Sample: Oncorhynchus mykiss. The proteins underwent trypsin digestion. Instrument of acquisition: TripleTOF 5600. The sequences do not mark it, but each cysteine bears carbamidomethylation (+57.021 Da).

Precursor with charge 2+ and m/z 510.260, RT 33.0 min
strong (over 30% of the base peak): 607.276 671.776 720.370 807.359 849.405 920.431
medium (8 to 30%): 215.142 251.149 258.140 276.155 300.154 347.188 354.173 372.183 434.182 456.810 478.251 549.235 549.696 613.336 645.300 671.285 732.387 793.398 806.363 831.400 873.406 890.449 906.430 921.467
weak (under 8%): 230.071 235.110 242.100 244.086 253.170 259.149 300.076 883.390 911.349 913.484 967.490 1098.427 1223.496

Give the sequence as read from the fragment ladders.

Taking the precursor at m/z 510.260 with its charge of 2+, we get a neutral mass of 1018.505 Da.

y series (read from the C-terminus; start 19.018, water plus a proton):
y2 276.155: +257.137 = a gap (could be E + K, or R + T, in either order)
y3 347.188: +71.033 = A
y5 607.276: +260.088 = a gap (could be E + M, in either order)
y6 720.370: +113.094 = L/I
y7 849.405: +129.035 = E
y8 920.431: +71.026 = A
Gap from the last y ion to MH+: 99.08 = V

From a start of one proton (1.007), the b ions read from the N-terminal end:
b? 300.154: +299.147 = a gap (could be L/I + W, in either order)
b? 873.406: +573.252 = unidentified residues
MH+ - H2O - last b ion: 128.10 = K

Across the two ladders, b 873.406 to the complement of y 276.155: 129.04 = E

Putting the steps together: VAEL[gap 260.088]AEK. This is not a full sequence. Any L could be I.

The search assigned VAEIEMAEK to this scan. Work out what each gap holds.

- EM: calculated 260.083, observed 260.088
Its calculated mass is 1018.500 Da, and the precursor gives 1018.505.

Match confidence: high
Peaks accounted for: y2-18 at 258.140; y2 at 276.155; b3 at 300.154; y3 at 347.188; y5 at 607.276; y6 at 720.370; y7-18 at 831.400; y7 at 849.405; b8 at 873.406; y8 at 920.431